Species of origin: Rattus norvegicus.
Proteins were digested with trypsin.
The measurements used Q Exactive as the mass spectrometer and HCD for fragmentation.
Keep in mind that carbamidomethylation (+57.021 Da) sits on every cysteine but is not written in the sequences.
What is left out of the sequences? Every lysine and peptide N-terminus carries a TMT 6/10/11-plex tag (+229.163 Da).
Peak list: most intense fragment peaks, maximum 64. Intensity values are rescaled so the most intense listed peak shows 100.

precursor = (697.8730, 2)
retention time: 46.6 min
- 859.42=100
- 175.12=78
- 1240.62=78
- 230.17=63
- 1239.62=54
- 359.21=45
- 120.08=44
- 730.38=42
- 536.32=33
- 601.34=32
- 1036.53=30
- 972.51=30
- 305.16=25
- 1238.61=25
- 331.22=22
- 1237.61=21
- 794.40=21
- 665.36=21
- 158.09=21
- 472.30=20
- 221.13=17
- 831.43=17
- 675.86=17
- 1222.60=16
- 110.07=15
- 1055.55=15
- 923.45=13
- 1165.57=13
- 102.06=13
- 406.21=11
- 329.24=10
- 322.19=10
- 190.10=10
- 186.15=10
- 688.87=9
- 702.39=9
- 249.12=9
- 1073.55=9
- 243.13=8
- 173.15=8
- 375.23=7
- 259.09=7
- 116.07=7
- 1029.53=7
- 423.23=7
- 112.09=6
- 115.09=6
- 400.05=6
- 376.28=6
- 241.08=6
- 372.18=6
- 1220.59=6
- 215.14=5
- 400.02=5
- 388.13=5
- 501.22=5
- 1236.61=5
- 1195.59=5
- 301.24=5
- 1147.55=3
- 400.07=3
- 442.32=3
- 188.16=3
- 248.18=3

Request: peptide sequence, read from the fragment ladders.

A precursor at m/z 697.8730 with charge 2+ means a neutral mass of 1393.731 Da.

We read the y series from the C-terminus, starting from water plus a proton (19.018):
y1 175.12: +156.10 = R
y2 322.19: +147.07 = F
y3 423.23: +101.04 = T
y4 536.32: +113.09 = L/I
y5 665.36: +129.04 = E
y6 794.40: +129.04 = E
y7 923.45: +129.05 = E
y8 1036.53: +113.08 = L/I
Difference between MH+ and the last y ion: 358.21 = E with the terminal +229.16

Stepping through the b ions from the N-terminus, beginning from a proton (1.007):
b1 359.21: +358.20 = E with the terminal +229.16
b2 472.30: +113.09 = L/I
b3 601.34: +129.04 = E
b4 730.38: +129.04 = E
b5 859.42: +129.04 = E
b6 972.51: +113.09 = L/I
b7 1073.55: +101.04 = T
Spacing between the final b ion and MH+ minus water: 303.18 = maybe F + R; order not shown

Assigned peptide ELEEEITFR, theoretical mass 1393.729 Da. The mass differences alone cannot distinguish L from I.

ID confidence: 99%
Peak annotations:
175.12 y1+
322.19 y2+
423.23 y3+
536.32 y4+
665.36 y5+
794.40 y6+
923.45 y7+
1036.53 y8+
359.21 b1+
472.30 b2+
601.34 b3+
730.38 b4+
859.42 b5+
972.51 b6+
1073.55 b7+
158.09 y1-NH3+
305.16 y2-NH3+
406.21 y3-NH3+
1055.55 b7-H2O+
331.22 a1+
702.39 a4+
831.43 a5+
688.87 prec-H2O++
215.14 internal IT
221.13 internal TF-CO
241.08 internal EE-H2O
243.13 internal LE
249.12 internal TF
259.09 internal EE
372.18 internal LEE
388.13 internal EEE
501.22 internal LEEE
102.06 imm E
112.09 imm R-NH3
120.08 imm F
230.17 whole tag